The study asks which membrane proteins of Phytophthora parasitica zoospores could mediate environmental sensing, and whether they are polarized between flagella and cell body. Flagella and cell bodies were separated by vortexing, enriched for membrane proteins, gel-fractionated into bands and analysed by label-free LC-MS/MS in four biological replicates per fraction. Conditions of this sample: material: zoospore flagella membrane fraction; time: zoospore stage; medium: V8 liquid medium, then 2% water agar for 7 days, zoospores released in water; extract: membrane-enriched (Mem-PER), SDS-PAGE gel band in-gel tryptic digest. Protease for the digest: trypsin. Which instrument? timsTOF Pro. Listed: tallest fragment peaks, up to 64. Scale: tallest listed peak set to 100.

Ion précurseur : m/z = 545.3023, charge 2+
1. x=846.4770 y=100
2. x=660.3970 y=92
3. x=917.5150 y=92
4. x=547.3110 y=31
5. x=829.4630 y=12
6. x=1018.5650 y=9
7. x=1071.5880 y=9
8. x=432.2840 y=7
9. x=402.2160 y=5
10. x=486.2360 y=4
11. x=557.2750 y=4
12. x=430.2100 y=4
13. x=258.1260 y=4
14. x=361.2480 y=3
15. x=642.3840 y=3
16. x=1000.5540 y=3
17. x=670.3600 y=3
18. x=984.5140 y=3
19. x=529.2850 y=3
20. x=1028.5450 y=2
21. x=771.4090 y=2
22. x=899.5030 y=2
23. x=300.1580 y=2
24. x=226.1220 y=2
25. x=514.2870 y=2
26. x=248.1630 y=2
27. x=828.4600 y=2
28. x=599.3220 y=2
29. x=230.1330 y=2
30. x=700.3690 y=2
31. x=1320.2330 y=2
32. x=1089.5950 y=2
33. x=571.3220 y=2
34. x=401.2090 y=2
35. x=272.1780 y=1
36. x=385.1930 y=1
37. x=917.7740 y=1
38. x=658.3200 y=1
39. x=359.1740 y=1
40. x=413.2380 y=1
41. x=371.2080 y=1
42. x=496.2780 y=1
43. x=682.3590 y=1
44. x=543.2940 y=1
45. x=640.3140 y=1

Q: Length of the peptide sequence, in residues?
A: The peptide is 10 residues long.

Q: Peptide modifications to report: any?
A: The answer is no.

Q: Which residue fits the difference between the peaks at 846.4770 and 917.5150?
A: Observed difference: 71.0380. Matching residue: alanine (A). Residue mass: 71.0371.

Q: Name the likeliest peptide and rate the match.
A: ATAWIDALTK
Assignment confidence: 99%

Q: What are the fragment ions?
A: {"b3-H2O": 226.1220, "y2": 248.1630, "internal AW": 258.1260, "internal IDA": 300.1580, "internal TAW": 359.1740, "y3": 361.2480, "internal AWI": 371.2080, "a4": 402.2160, "b4": 430.2100, "y4": 432.2840, "internal AWID": 486.2360, "b5": 543.2940, "y5": 547.3110, "b6-H2O": 640.3140, "y6-H2O": 642.3840, "b6": 658.3200, "y6": 660.3970, "y7-H2O": 828.4600, "y7": 846.4770, "y8-H2O": 899.5030, "y8": 917.5150, "y9-H2O": 1000.5540, "y9": 1018.5650, "prec": 1089.5950}

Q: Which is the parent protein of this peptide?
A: Secreted protein (L917_01272, W2M053), residues 20 to 29; number of other genes with the same peptide: 3.

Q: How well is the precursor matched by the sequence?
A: With a calculated m/z of 545.3006, the error comes to +3.2 ppm.

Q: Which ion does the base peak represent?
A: That's y7 at m/z 846.4770, in other words the last 7 residues (WIDALTK), charge 1+.

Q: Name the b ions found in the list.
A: b4, b5 and b6.